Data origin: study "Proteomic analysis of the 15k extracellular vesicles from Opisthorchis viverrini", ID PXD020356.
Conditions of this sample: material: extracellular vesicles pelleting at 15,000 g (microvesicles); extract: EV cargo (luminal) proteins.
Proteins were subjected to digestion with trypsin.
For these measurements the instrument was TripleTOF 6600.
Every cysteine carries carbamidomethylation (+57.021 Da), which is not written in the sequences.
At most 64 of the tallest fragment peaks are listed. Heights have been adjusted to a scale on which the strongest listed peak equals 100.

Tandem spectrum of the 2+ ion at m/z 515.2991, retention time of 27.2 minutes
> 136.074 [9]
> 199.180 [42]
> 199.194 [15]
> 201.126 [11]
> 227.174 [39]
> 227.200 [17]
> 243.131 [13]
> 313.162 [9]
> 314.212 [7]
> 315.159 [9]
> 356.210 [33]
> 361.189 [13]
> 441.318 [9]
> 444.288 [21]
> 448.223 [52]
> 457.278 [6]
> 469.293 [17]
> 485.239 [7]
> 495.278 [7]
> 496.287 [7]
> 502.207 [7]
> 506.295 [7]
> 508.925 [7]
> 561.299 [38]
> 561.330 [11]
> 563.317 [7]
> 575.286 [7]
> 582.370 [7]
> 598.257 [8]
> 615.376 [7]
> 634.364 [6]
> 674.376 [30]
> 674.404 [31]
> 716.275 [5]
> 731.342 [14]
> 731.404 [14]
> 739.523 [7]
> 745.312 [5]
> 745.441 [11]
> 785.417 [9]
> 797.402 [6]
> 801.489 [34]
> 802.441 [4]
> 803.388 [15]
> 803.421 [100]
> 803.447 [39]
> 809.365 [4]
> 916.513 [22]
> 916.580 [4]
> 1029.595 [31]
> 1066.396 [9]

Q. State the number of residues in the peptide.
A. 9 residues.

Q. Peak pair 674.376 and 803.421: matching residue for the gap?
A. Delta = 129.045; match: glutamate (E) (residue mass 129.043).

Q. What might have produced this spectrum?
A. LLEILSGER
Probability correct: 0.99
Alternative assignments: none

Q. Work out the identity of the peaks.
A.
* 361.189 = y3
* 448.223 = y4
* 561.299 = y5
* 674.376 = y6
* 803.421 = y7
* 916.513 = y8
* 227.174 = b2
* 469.293 = b4
* 785.417 = y7-H2O
* 199.180 = a2
* 506.295 = precursor-H2O++
* 1029.595 = precursor

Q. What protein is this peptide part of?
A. Spectrin beta chain (T265_02435, A0A075A6I1), residues 104 to 112 (not unique: other genes encoding it, 1).

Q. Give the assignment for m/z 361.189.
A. The annotation at m/z 361.189 is y3, which stands for the last 3 residues (GER), charge 1+.

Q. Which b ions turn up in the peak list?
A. b2 and b4.

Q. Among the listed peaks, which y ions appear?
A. y3, y4, y5, y6, y7 and y8.